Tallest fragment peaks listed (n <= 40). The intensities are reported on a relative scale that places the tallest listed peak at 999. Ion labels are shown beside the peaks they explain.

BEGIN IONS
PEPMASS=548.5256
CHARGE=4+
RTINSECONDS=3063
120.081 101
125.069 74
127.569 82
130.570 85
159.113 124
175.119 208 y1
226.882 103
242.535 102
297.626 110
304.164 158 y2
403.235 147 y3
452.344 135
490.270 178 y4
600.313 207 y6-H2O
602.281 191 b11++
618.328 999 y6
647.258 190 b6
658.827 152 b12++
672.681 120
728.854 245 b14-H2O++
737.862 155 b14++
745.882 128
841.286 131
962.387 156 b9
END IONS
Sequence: GHGTYMGEEKLIASVAGSVER
Confidence in the match: very likely, 90%
Mods: none; Elemental formula: C93H151N27O32S; Share of listed intensity explained: 70%; Cleavages seen: 10 of 20; Species: Homo sapiens; Measured neutral mass: 2190.073 Da; Order not fixed by the main ion series: G1-M6, G7-E9, K10-L11, A13-S14, A16-G17

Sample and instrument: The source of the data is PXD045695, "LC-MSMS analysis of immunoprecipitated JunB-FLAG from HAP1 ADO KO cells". The sample derives from Homo sapiens. Experimental condition: strain: HAP1; material: cells; genotype: ADO knockout, transfected with JUNB-FLAG plasmid; health: chronic myelogenous leukemia derived cell line; treatment: non-targeting control siRNA; dose: 25 nM siRNA; medium: IMDM; extract: JUNB-FLAG immunoprecipitation (Flag-Trap), Arg-C digest. Measured on Orbitrap Eclipse (HCD).